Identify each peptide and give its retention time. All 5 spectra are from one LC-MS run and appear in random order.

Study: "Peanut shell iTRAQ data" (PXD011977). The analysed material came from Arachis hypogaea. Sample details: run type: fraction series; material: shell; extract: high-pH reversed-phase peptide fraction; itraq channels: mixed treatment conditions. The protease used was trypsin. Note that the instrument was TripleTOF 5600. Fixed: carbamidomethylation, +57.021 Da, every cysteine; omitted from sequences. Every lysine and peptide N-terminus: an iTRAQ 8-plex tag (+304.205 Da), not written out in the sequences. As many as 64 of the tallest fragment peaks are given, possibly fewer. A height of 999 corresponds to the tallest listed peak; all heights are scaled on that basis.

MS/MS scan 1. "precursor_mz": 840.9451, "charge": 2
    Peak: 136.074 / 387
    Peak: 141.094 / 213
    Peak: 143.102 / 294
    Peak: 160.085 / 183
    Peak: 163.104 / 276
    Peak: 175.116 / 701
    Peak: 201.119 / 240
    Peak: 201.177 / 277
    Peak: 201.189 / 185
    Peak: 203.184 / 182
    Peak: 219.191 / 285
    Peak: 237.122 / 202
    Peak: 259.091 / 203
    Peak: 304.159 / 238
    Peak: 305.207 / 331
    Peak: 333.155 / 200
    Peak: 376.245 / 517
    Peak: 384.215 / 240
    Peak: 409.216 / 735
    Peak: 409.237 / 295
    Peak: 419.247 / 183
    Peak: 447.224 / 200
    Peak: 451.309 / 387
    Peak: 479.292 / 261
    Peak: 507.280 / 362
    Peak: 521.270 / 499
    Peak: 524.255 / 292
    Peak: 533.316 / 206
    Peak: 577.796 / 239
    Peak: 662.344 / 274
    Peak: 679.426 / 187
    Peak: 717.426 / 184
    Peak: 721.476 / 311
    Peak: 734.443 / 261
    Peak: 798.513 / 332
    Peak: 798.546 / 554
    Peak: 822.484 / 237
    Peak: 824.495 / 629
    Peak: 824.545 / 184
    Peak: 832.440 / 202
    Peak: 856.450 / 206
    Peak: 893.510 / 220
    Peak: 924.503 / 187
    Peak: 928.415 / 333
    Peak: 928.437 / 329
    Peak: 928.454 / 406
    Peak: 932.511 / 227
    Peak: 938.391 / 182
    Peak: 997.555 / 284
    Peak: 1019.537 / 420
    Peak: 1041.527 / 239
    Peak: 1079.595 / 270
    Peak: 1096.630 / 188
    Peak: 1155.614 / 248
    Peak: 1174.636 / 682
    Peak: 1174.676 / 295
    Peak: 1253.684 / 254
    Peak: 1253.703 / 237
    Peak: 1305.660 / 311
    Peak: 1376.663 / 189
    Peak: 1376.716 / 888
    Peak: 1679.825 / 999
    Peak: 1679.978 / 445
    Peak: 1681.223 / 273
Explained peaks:
175.116	y1 +R
409.216	y3 +SF
524.255	y4 +N[Deamidated]
1174.636	y10
1305.660	y11 +M
376.245	b1 +A
507.280	b2 +M
717.426	b4 +PL
479.292	a2
832.440	prec-17^2
Likeliest peptide: AMPLPVLMN[Deamidated]SFR
ID confidence: 98%
RT (min): 39.7

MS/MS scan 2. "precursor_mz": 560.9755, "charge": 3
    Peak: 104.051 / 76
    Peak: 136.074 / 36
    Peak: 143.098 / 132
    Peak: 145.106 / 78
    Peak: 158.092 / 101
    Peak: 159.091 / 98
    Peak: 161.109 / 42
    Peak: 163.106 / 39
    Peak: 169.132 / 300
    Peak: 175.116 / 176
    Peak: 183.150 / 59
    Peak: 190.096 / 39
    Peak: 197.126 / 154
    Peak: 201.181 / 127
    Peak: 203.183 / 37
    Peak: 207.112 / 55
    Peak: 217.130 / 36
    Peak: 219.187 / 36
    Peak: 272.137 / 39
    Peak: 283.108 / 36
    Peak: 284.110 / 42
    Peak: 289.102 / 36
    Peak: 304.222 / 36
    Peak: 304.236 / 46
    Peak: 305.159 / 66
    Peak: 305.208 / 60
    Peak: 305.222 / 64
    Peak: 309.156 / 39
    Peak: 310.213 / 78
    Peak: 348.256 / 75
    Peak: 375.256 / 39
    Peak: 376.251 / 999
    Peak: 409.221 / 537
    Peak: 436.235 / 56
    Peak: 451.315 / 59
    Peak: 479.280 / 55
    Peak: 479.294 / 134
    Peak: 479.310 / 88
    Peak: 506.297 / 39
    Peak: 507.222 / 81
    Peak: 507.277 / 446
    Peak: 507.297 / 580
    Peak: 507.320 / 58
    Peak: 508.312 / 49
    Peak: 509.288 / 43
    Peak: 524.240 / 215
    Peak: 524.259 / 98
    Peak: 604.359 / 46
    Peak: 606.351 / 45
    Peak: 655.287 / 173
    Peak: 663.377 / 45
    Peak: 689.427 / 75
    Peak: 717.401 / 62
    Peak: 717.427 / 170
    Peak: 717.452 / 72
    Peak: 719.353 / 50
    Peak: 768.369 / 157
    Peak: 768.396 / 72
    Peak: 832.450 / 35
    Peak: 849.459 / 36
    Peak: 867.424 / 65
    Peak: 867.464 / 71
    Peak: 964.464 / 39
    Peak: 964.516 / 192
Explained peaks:
175.116	y1 +R
409.221	y3 +SF
524.240	y4 +N[Deamidated]
655.287	y5 +M
768.369	y6 +L
867.424	y7 +V
376.251	b1 +A
507.297	b2 +M
717.427	b4 +PL
158.092	y1-17
305.159	y2-17
507.222	y4-17
348.256	a1
479.294	a2
689.427	a4
310.213	int LPV
104.051	imm. M
Likeliest peptide: AMPLPVLMN[Deamidated]SFR
ID confidence: 99%
RT (min): 39.6

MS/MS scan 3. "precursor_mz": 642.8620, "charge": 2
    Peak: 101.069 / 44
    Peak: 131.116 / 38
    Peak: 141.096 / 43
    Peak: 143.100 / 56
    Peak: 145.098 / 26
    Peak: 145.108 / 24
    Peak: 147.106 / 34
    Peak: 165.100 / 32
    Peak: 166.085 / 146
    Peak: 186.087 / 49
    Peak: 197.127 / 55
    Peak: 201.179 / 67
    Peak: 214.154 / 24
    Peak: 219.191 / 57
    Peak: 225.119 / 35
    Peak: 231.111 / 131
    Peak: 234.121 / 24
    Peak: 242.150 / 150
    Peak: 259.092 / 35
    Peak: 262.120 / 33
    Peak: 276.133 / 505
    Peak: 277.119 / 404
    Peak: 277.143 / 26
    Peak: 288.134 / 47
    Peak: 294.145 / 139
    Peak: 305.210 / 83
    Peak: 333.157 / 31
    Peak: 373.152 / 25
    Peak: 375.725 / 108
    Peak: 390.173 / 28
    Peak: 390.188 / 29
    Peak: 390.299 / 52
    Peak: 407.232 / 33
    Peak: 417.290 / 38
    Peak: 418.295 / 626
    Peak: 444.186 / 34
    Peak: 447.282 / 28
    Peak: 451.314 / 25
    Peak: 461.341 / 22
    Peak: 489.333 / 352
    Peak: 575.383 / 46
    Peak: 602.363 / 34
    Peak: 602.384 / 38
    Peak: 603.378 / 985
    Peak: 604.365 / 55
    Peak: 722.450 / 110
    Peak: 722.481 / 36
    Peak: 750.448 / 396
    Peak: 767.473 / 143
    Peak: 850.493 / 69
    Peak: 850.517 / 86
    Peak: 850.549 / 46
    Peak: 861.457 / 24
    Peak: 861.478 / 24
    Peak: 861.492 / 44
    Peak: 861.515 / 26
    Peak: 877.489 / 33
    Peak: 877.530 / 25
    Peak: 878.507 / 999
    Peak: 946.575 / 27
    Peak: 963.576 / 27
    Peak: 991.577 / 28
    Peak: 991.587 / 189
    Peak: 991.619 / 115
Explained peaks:
166.085	y1 +F
294.145	y2 +Q
407.232	y3 +I
418.295	b1 +L
489.333	b2 +A
603.378	b3 +N
750.448	b4 +F
878.507	b5 +Q
991.587	b6 +I
276.133	y2-18
277.119	y2-17
861.478	b5-17
390.299	a1
461.341	a2
575.383	a3
722.450	a4
186.087	int AN
214.154	int QI-28
242.150	int QI
262.120	int NF
333.157	int ANF
305.210	intact tag
Likeliest peptide: LANFQIQF
ID confidence: 99%
RT (min): 51.3

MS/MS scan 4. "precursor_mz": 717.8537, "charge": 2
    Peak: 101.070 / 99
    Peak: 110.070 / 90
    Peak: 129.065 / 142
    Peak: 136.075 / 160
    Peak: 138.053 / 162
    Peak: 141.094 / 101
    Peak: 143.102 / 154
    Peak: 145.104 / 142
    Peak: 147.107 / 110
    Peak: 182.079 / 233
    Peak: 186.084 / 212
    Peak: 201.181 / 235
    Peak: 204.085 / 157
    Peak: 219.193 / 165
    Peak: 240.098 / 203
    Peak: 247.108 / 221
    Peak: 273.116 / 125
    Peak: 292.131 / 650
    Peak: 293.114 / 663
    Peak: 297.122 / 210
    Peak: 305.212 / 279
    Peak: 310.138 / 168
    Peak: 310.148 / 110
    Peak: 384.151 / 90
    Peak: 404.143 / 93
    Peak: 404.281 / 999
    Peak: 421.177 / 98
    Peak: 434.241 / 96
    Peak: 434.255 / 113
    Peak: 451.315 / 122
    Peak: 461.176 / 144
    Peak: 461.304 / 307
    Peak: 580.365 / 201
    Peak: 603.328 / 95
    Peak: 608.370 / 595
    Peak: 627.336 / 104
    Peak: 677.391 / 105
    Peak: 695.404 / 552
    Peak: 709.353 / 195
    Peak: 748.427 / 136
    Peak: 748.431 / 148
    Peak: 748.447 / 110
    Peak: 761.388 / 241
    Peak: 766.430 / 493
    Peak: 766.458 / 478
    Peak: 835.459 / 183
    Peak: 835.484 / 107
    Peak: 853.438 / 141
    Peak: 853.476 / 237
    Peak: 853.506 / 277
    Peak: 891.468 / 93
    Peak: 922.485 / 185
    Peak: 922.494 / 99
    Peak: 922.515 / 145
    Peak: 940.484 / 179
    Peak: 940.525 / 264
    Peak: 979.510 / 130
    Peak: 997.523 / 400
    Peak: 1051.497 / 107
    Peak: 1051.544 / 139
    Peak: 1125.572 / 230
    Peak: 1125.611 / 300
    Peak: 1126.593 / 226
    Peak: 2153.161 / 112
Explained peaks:
182.079	y1 +Y
310.138	y2 +Q
404.281	b1 +V
461.304	b2 +G
608.370	b3 +F
695.404	b4 +S
766.430	b5 +A
853.476	b6 +S
997.523	b8 +SG
1125.572	b9 +Q
292.131	y2-18
293.114	y2-17
421.177	y3-17
677.391	b4-18
748.431	b5-18
835.459	b6-18
922.494	b7-18
979.510	b8-18
580.365	a3
709.353	prec-17^2
273.116	int SGQ
101.070	imm. Q
136.075	imm. Y
305.212	intact tag
Likeliest peptide: VGFSASSGQQY
ID confidence: 99%
RT (min): 16.9

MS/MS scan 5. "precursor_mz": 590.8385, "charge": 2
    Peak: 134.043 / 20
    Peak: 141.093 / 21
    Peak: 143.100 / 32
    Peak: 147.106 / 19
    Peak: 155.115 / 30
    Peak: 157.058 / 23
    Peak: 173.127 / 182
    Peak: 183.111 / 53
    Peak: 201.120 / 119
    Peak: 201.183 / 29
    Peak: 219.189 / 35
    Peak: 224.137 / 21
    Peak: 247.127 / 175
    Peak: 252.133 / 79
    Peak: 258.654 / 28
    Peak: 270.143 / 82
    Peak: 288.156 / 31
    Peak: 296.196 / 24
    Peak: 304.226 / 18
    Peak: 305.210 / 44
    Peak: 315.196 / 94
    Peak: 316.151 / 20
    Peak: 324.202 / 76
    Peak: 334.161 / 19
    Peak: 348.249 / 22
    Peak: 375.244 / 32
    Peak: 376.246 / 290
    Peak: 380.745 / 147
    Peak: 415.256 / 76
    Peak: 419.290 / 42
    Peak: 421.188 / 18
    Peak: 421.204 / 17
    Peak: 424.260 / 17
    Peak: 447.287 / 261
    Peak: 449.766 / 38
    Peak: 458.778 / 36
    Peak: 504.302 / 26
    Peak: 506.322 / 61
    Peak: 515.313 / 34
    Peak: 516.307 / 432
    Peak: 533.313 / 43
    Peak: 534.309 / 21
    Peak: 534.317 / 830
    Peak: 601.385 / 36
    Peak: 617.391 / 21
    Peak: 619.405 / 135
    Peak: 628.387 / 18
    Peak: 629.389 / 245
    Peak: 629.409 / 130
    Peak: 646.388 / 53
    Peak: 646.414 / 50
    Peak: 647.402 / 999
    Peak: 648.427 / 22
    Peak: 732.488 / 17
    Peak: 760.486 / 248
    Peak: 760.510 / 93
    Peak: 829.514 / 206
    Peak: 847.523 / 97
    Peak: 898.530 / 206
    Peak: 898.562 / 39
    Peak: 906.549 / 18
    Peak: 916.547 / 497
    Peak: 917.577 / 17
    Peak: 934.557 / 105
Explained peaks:
134.043	y1 +D
247.127	y2 +L
334.161	y3 +S
421.188	y4 +S
376.246	b1 +A
447.287	b2 +A
534.317	b3 +S
647.402	b4 +I
760.486	b5 +L
847.523	b6 +S
934.557	b7 +S
316.151	y3-18
516.307	b3-18
629.389	b4-18
829.514	b6-18
916.547	b7-18
348.249	a1
419.290	a2
506.322	a3
619.405	a4
732.488	a5
906.549	a7
270.143	int LSS-18
288.156	int LSS
305.210	intact tag
Likeliest peptide: AASILSSLD
ID confidence: 99%
RT (min): 39.6